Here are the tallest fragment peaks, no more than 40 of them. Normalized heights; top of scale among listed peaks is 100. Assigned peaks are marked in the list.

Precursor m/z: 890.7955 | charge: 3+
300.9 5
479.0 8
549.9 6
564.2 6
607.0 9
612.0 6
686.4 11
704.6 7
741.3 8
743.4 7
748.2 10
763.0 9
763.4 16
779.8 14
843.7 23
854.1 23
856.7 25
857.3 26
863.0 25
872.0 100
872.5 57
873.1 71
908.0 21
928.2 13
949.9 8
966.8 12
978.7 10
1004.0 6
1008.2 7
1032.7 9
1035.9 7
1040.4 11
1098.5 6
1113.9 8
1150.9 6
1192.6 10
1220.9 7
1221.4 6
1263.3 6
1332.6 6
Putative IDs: unassigned
Neutral mass: 2669.365 Da

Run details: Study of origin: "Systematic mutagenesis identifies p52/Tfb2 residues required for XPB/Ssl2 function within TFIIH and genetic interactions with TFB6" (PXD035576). The sample under study is from Saccharomyces cerevisiae. Sample conditions: material: Rad3-protein A immunoprecipitate (TFIIH) from whole-cell extract; medium: CSM minus leucine; extract: IgG pull-down, TEV elution, trypsin digest. Digestion enzyme: trypsin. Acquisition instrument: Orbitrap Eclipse. Expect fragment mass errors of up to 0.5 m/z.